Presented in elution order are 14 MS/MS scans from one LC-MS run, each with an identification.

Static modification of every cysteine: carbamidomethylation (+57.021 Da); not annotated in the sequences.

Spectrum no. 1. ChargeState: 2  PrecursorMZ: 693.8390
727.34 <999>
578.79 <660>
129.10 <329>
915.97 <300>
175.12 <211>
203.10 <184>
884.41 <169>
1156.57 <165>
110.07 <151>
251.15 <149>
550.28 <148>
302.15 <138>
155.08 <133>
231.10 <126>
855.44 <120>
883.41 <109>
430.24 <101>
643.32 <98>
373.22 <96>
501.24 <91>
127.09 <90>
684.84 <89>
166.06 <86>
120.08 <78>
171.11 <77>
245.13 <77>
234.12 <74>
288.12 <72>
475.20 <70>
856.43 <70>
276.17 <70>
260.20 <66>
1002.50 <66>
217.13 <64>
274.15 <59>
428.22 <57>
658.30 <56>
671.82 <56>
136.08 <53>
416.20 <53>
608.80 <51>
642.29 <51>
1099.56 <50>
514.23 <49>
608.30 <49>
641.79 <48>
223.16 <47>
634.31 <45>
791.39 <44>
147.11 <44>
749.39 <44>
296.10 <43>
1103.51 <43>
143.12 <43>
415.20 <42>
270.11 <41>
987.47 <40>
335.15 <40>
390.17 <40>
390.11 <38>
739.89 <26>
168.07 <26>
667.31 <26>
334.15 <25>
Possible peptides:
1) TEGPFKPEYYR (prob. 99%)
Modifications: none
Precursor error: +1.4 ppm
Matched intensity: 61%
Neutral mass: 1385.663 Da
Interpreted peaks: 120.08 is immonium F, 127.09 is int GP-CO, 136.08 is immonium Y, 155.08 is int GP, 175.12 is y1, 203.10 is a2, 217.13 is int PF-CO, 231.10 is b2, 245.13 is int PF, 270.11 is b3-H2O, 276.17 is int FK, 288.12 is b3, 302.15 is int GPF, 373.22 is int PFK, 390.17 is int PEY, 428.22 is y6 2+, 430.24 is int GPFK, 501.24 is y3, 514.23 is b5-H2O, 550.28 is y8 2+, 578.79 is y9 2+, 634.31 is y10-H2O 2+, 643.32 is y10 2+, 684.84 is precursor-H2O 2+, 727.34 is y5, 855.44 is y6, 1002.50 is y7, 1099.56 is y8, 1156.57 is y9

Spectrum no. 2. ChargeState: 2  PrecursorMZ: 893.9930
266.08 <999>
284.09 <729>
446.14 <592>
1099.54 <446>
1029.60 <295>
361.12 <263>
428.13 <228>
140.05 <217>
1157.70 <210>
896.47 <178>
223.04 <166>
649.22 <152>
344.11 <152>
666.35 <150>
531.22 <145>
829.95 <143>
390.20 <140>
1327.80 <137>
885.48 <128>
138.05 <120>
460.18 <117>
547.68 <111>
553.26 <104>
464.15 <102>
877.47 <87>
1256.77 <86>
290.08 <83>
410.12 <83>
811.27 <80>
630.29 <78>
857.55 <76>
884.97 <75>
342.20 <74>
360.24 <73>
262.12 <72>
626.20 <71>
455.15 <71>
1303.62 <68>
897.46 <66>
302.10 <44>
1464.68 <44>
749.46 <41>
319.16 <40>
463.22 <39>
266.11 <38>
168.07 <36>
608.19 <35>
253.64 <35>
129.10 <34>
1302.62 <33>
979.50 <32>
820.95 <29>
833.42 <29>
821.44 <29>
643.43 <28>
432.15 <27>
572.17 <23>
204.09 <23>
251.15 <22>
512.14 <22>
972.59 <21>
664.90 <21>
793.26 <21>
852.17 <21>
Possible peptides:
1) CEAVAVKGDTILAVGRK (prob. 99%)
Modifications: only the fixed ones
Precursor error: -3.2 ppm
Matched intensity: 23%
Neutral mass: 1785.971 Da
Interpreted peaks: 129.10 is y1-H2O, 290.08 is b2, 360.24 is y3, 361.12 is b3, 460.18 is b4, 531.22 is b5, 630.29 is b6, 643.43 is y6, 749.46 is y15 2+, 820.95 is b16 2+, 857.55 is y8, 885.48 is precursor-NH3 2+, 972.59 is y9, 1029.60 is y10, 1157.70 is y11, 1256.77 is y12, 1327.80 is y13

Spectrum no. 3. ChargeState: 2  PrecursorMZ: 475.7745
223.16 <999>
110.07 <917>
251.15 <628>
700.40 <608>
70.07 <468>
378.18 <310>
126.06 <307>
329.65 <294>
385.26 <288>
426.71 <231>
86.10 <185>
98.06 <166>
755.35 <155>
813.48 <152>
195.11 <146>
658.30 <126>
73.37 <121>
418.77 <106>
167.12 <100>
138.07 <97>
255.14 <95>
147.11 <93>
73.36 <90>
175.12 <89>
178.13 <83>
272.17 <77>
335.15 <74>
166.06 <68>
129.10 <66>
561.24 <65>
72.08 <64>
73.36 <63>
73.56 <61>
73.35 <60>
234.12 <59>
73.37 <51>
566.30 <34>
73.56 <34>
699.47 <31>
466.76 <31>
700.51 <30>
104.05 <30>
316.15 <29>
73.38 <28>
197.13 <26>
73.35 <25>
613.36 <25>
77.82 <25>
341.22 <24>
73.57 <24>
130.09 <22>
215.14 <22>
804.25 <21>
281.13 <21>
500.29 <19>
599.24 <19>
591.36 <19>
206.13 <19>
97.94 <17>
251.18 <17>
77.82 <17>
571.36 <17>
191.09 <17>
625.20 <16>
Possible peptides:
1) HISLDIPR (prob. 99%)
Modifications: none
Precursor error: -0.1 ppm
Matched intensity: 56%
Neutral mass: 949.534 Da
Interpreted peaks: 70.07 is immonium P, 86.10 is immonium L/I, 110.07 is immonium H, 175.12 is y1, 223.16 is a2, 251.15 is b2, 255.14 is y2-NH3, 272.17 is y2, 316.15 is int SLD, 385.26 is y3, 466.76 is precursor-H2O 2+, 500.29 is y4, 566.30 is b5, 613.36 is y5, 700.40 is y6, 813.48 is y7

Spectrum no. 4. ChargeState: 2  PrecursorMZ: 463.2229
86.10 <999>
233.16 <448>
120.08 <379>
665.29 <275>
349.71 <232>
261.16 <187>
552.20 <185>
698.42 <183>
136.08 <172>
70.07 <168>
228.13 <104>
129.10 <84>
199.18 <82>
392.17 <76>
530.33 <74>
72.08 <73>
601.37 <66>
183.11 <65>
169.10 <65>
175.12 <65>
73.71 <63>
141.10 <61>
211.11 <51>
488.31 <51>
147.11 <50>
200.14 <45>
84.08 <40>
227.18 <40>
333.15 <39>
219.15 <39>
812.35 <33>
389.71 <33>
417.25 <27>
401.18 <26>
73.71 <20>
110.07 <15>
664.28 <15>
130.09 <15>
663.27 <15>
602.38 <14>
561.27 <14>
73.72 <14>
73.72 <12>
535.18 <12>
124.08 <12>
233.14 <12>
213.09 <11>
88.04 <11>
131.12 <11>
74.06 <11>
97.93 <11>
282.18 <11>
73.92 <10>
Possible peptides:
1) LFLCGCR (prob. 98%)
Modifications: only the fixed ones
Precursor error: +0.3 ppm
Matched intensity: 56%
Neutral mass: 924.431 Da
Interpreted peaks: 86.10 is immonium L/I, 120.08 is immonium F, 175.12 is y1, 233.16 is a2, 261.16 is b2, 333.15 is y5 2+, 392.17 is y3, 535.18 is y4-NH3, 552.20 is y4, 665.29 is y5, 812.35 is y6
Further peaks fit a co-eluting peptide: INPALLER/2 at m/z 463.28, with 228.13 is b2, 417.25 is y3, 530.33 is y4, 601.37 is y5, 698.42 is y6

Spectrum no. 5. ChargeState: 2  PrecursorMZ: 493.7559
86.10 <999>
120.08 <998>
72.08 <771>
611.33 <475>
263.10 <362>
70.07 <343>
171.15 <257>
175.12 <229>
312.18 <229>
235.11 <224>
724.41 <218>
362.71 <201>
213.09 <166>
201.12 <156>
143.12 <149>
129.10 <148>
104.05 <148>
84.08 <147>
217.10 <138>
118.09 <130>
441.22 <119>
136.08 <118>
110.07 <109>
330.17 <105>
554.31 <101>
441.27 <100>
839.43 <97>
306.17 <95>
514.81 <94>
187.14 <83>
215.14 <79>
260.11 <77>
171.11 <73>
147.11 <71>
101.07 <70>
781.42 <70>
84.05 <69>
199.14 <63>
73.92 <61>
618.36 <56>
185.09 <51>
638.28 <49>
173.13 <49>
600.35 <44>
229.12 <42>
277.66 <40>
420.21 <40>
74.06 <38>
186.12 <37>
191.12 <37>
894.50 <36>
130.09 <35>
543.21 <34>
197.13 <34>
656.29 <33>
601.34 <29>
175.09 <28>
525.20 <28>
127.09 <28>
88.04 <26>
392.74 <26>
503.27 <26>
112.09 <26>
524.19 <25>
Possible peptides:
1) DFLGIM(+15.99)FK (prob. 98%)
Modifications: oxidation on M6
Precursor error: +3.0 ppm
Matched intensity: 51%
Neutral mass: 985.497 Da
Interpreted peaks: 84.08 is immonium K-NH3, 86.10 is immonium L/I, 88.04 is a1, 104.05 is immonium M, 120.08 is immonium F, 129.10 is y1-H2O, 130.09 is y1-NH3, 143.12 is int LG-CO, 147.11 is y1, 171.11 is int LG, 235.11 is a2, 263.10 is b2, 277.66 is y4 2+, 306.17 is y5 2+, 362.71 is y6 2+, 441.22 is y3, 554.31 is y4, 611.33 is y5, 724.41 is y6

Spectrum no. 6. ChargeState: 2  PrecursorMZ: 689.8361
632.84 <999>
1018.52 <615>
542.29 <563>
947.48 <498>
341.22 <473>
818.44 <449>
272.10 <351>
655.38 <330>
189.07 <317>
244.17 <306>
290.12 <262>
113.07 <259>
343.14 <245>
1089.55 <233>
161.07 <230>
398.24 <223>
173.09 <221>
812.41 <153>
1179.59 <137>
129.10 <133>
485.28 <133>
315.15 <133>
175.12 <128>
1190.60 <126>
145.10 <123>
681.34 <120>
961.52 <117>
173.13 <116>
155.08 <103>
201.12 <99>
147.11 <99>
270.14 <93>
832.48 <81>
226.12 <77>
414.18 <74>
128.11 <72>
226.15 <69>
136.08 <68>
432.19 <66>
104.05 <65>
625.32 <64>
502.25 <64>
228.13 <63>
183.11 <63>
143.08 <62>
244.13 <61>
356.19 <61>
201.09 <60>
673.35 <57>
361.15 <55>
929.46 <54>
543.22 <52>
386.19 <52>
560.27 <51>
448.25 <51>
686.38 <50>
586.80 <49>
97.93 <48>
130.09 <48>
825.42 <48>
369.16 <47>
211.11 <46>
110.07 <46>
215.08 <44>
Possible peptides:
1) GMTAAEYIGSGPPK (prob. 99%)
Modifications: none
Precursor error: -1.6 ppm
Matched intensity: 67%
Neutral mass: 1377.658 Da
Interpreted peaks: 104.05 is immonium M, 129.10 is y1-H2O, 130.09 is y1-NH3, 136.08 is immonium Y, 143.08 is int AA, 145.10 is int TA-CO, 147.11 is y1, 155.08 is int GP, 161.07 is a2, 173.09 is int TA, 189.07 is b2, 201.09 is int AE, 226.12 is int TAA-H2O, 226.15 is y2-H2O, 244.13 is int TAA, 244.17 is y2, 272.10 is b3-H2O, 290.12 is b3, 341.22 is y3, 343.14 is b4-H2O, 361.15 is b4, 398.24 is y4, 414.18 is b5-H2O, 432.19 is b5, 485.28 is y5, 542.29 is y6, 543.22 is b6-H2O, 586.80 is y12-H2O 2+, 655.38 is y7, 818.44 is y8, 947.48 is y9, 1018.52 is y10, 1089.55 is y11, 1190.60 is y12

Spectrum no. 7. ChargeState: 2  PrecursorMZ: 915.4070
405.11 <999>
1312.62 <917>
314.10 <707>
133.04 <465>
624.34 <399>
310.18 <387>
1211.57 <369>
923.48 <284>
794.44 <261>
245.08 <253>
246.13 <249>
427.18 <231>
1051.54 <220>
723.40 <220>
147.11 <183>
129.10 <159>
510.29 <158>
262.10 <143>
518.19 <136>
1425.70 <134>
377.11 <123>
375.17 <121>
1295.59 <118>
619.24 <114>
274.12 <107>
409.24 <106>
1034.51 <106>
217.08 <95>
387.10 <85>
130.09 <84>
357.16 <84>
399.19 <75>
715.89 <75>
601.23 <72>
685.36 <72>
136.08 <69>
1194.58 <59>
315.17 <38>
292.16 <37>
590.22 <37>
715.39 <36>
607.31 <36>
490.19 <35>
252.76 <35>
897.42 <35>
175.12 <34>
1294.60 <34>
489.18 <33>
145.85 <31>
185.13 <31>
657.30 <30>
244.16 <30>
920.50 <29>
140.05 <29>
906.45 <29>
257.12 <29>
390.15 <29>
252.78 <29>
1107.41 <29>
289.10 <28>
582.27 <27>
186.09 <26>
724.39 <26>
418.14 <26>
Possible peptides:
1) DECITCQEAVNTVYK (prob. 99%)
Modifications: only the fixed ones
Precursor error: +1.3 ppm
Matched intensity: 79%
Neutral mass: 1828.799 Da
Interpreted peaks: 129.10 is y1-H2O, 130.09 is y1-NH3, 133.04 is immonium C(cam), 136.08 is immonium Y, 147.11 is y1, 217.08 is a2, 245.08 is b2, 246.13 is int CI-CO, 274.12 is int CI, 289.10 is int CQ, 292.16 is y2-H2O, 310.18 is y2, 315.17 is int VNT, 357.16 is int CIT-H2O, 375.17 is int CIT, 377.11 is a3, 387.10 is b3-H2O, 390.15 is int TCQ, 405.11 is b3, 409.24 is y3, 418.14 is int CQE, 510.29 is y4, 518.19 is b4, 601.23 is b5-H2O, 607.31 is y5-NH3, 619.24 is b5, 624.34 is y5, 723.40 is y6, 794.44 is y7, 906.45 is y8-NH3, 923.48 is y8, 1034.51 is y9-NH3, 1051.54 is y9, 1107.41 is b9, 1211.57 is y10, 1294.60 is y11-H2O, 1295.59 is y11-NH3, 1312.62 is y11, 1425.70 is y12

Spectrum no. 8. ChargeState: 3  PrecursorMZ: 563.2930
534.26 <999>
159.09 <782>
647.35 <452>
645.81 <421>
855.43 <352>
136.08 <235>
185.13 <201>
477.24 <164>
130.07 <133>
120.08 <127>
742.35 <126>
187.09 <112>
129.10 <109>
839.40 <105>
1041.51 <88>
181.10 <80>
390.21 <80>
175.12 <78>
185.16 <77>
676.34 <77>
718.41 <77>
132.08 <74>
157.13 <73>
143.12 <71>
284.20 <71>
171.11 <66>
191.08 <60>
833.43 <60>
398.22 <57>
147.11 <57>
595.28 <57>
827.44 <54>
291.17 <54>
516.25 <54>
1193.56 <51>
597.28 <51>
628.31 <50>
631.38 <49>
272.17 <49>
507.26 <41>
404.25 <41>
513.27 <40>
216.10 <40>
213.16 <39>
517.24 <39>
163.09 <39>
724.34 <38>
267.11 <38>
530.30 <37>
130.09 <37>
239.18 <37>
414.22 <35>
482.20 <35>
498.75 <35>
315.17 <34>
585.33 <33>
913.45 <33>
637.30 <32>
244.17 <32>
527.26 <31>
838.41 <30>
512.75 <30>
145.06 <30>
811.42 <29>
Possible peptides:
1) FLHETNLWIGSGGTR (prob. 90%)
Modifications: none
Precursor error: +5.5 ppm
Matched intensity: 59%
Neutral mass: 1686.857 Da
Interpreted peaks: 120.08 is immonium F, 143.12 is int IG-CO, 145.06 is int GS, 159.09 is immonium W, 171.11 is int IG, 175.12 is y1, 216.10 is int TN, 267.11 is int HE, 315.17 is y7-H2O 2+, 390.21 is y4, 398.22 is b3, 477.24 is y5, 482.20 is int HETN, 512.75 is b8-NH3 2+, 516.25 is y6-H2O, 517.24 is y6-NH3, 527.26 is b4, 534.26 is y6, 628.31 is b5, 647.35 is y7, 724.34 is b6-H2O, 742.35 is b6, 827.44 is a7, 833.43 is y8, 838.41 is b7-NH3, 855.43 is b7, 1041.51 is b8

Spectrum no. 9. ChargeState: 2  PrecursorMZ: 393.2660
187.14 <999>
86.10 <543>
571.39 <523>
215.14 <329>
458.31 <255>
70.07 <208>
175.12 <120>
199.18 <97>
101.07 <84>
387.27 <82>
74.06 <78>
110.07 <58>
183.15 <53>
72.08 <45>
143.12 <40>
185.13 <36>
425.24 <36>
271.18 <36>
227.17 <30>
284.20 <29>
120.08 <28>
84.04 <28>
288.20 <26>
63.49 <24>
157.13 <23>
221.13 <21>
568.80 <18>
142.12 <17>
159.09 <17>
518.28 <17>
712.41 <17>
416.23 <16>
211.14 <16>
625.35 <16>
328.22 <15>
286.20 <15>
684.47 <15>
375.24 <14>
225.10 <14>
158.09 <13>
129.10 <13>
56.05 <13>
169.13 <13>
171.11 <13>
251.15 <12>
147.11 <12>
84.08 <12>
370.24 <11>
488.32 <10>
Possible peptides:
1) TLLAVLR (prob. 99%)
Modifications: none
Precursor error: +0.5 ppm
Matched intensity: 81%
Neutral mass: 784.517 Da
Interpreted peaks: 72.08 is immonium V, 74.06 is a1, 86.10 is immonium L/I, 143.12 is int AV-CO, 157.13 is int LA-CO, 158.09 is y1-NH3, 171.11 is int AV, 175.12 is y1, 185.13 is int LA, 187.14 is a2, 199.18 is int LL-CO, 215.14 is b2, 227.17 is int LL, 271.18 is y2-NH3, 284.20 is int LAV, 286.20 is y5 2+, 288.20 is y2, 328.22 is b3, 370.24 is y3-NH3, 387.27 is y3, 458.31 is y4, 571.39 is y5, 684.47 is y6

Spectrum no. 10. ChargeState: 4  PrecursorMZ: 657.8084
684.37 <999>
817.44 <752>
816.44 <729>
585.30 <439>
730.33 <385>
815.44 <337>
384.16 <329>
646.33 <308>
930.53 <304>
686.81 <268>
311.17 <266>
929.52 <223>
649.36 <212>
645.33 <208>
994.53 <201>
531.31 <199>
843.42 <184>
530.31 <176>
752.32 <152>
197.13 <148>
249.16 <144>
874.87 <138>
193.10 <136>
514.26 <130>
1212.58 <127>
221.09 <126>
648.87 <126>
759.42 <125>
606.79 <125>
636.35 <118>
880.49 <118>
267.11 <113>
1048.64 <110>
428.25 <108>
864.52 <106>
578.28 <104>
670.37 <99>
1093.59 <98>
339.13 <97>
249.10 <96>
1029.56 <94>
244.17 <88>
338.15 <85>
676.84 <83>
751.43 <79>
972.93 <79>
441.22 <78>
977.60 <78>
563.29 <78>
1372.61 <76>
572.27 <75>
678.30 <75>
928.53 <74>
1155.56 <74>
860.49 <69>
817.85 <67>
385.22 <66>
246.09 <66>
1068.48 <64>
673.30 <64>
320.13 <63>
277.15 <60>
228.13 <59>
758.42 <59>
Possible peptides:
1) RIDEAVPVNMMCGPSQLGTMHER (prob. 99%)
Modifications: only the fixed ones
Precursor error: -1.2 ppm
Matched intensity: 40%
Neutral mass: 2627.204 Da
Interpreted peaks: 311.17 is int PVN, 385.22 is b3, 441.22 is y3, 514.26 is b4, 563.29 is b10 2+, 572.27 is y4, 578.28 is y10 2+, 585.30 is b5, 606.79 is y11 2+, 673.30 is y5, 678.30 is y12-NH3 2+, 684.37 is b6, 686.81 is y12 2+, 730.33 is y6, 752.32 is y13 2+, 817.85 is y14 2+, 843.42 is y7, 874.87 is y15 2+, 880.49 is b8, 972.93 is y17 2+, 994.53 is b9, 1155.56 is y10, 1212.58 is y11, 1372.61 is y12

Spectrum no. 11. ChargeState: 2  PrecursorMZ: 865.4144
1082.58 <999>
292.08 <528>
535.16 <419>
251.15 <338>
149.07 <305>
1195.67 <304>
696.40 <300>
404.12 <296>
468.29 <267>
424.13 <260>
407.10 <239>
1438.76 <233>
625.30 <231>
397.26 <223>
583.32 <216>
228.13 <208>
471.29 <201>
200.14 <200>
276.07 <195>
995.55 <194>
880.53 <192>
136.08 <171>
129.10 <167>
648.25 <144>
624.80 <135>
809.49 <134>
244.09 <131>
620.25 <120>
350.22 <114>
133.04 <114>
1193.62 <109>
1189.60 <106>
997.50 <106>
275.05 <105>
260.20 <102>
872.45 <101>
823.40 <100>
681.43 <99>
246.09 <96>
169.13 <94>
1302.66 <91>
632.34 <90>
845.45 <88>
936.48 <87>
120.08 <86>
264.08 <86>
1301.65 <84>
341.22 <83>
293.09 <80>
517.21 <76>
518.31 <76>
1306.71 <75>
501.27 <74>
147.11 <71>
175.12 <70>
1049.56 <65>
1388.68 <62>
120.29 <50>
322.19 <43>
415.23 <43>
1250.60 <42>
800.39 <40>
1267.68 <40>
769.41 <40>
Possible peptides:
1) MCDQISDAILDAHLK (prob. 99%)
Modifications: only the fixed ones
Precursor error: -1.9 ppm
Matched intensity: 61%
Neutral mass: 1728.814 Da
Interpreted peaks: 129.10 is y1-H2O, 133.04 is immonium C(cam), 147.11 is y1, 244.09 is int DQ, 251.15 is int HL, 260.20 is y2, 264.08 is a2, 276.07 is int CD, 292.08 is b2, 322.19 is int AHL, 397.26 is y3, 404.12 is int CDQ, 407.10 is b3, 468.29 is y4, 517.21 is int CDQI, 535.16 is b4, 583.32 is y5, 620.25 is a5, 648.25 is b5, 696.40 is y6, 809.49 is y7, 880.53 is y8, 995.55 is y9, 1082.58 is y10, 1195.67 is y11, 1306.71 is y12-NH3, 1438.76 is y13
Further peaks fit a co-eluting peptide: NILSPFANPDQVNATK/2 at m/z 864.95, with 228.13 is b2, 341.22 is b3, 872.45 is y8, 1301.65 is y12, 1388.68 is y13

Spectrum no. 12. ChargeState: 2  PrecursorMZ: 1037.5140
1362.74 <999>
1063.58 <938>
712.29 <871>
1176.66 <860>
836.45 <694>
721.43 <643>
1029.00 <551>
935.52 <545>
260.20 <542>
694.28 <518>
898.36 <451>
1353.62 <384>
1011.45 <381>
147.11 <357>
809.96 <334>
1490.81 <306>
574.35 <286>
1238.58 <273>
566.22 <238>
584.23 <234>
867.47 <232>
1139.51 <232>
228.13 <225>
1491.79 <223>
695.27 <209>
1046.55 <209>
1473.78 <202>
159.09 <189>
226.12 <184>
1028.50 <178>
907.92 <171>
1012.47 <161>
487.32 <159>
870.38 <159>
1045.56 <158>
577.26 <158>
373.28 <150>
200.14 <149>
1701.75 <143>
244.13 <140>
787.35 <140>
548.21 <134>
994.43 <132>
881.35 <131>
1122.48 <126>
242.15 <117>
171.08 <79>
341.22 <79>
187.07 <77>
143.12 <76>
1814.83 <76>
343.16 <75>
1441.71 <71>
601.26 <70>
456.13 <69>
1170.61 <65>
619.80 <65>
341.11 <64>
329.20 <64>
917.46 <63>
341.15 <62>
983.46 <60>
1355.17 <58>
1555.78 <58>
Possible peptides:
1) (-17.03)-QNDDKQWLQVDFSNIIK (prob. 99%)
Modifications: cyclisation to pyroglutamate on the N-terminus
Precursor error: -1.6 ppm
Matched intensity: 89%
Neutral mass: 2073.013 Da
Interpreted peaks: 147.11 is y1, 159.09 is immonium W, 200.14 is int QV-CO, 228.13 is int QV, 242.15 is int LQ, 244.13 is int DK, 260.20 is y2, 341.11 is b3, 341.22 is int LQV, 343.16 is int QVD, 373.28 is y3, 456.13 is b4, 487.32 is y4, 566.22 is b5-H2O, 574.35 is y5, 584.23 is b5, 619.80 is b10 2+, 694.28 is b6-H2O, 695.27 is b6-NH3, 712.29 is b6, 721.43 is y6, 809.96 is y13 2+, 836.45 is y7, 867.47 is y14 2+, 870.38 is a7, 881.35 is b7-NH3, 898.36 is b7, 907.92 is b15 2+, 935.52 is y8, 983.46 is a8, 994.43 is b8-NH3, 1011.45 is b8, 1028.50 is precursor-H2O 2+, 1029.00 is precursor-NH3 2+, 1045.56 is y9-H2O, 1046.55 is y9-NH3, 1063.58 is y9, 1122.48 is b9-NH3, 1139.51 is b9, 1176.66 is y10, 1238.58 is b10, 1353.62 is b11, 1362.74 is y11, 1473.78 is y12-NH3, 1490.81 is y12, 1701.75 is b14, 1814.83 is b15

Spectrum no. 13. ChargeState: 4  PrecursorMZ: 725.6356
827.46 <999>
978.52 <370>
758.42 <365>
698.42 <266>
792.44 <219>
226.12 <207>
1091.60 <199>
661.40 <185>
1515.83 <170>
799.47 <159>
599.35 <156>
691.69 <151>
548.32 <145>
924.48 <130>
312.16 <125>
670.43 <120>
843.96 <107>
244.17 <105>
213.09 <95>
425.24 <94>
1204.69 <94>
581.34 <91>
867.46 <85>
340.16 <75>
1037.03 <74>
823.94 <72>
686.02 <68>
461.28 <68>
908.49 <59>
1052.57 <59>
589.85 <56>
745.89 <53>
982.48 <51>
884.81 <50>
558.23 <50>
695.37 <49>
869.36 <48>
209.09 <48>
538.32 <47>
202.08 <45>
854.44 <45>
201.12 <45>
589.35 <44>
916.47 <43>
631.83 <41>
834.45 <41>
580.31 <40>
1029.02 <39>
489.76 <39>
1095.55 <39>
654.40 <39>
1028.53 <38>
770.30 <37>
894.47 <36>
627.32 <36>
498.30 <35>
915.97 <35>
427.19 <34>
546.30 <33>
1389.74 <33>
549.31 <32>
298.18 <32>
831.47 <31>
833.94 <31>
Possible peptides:
1) LRDLTVEPQNSMPDVIIWMLSGTKR (prob. 99%)
Modifications: none
Precursor error: +1.3 ppm
Matched intensity: 81%
Neutral mass: 2898.513 Da
Interpreted peaks: 201.12 is int TV, 202.08 is int NS, 213.09 is int PD, 226.12 is int PQ, 312.16 is int PDV, 340.16 is int PQN, 425.24 is int PDVI, 427.19 is int PQNS, 461.28 is y4, 489.76 is y8 2+, 498.30 is b4, 538.32 is int PDVII, 546.30 is y9 2+, 548.32 is y5, 558.23 is int PQNSM, 581.34 is b5-H2O, 599.35 is b5, 627.32 is b11 2+, 661.40 is y6, 670.43 is a6, 691.69 is y18 3+, 698.42 is b6, 758.42 is y13 2+, 792.44 is y7, 799.47 is a7, 823.94 is y14 2+, 827.46 is b7, 867.46 is y15 2+, 915.97 is y16-NH3 2+, 916.47 is y16-NH3 2+ isotope, 924.48 is y16 2+, 978.52 is y8, 1028.53 is y18-NH3 2+, 1037.03 is y18 2+, 1052.57 is b9, 1091.60 is y9, 1204.69 is y10, 1515.83 is y13

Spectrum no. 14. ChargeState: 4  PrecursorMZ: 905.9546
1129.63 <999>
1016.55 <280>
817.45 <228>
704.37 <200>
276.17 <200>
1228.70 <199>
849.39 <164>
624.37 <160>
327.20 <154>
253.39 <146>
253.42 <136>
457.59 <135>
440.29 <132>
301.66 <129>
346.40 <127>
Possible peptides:
1) LVNLGCAMGHPSFVMSNSFTNQVLAQIELWTR (prob. 90%)
Modifications: only the fixed ones
Precursor error: +4.3 ppm
Matched intensity: 71%
Neutral mass: 3619.789 Da
Interpreted peaks: 276.17 is y2, 327.20 is b3, 440.29 is b4, 704.37 is y5, 817.45 is y6, 1016.55 is y8, 1129.63 is y9, 1228.70 is y10

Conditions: Sample from Nematostella vectensis. Protease: trypsin. Instrument used: Q Exactive. Fragmentation used: HCD.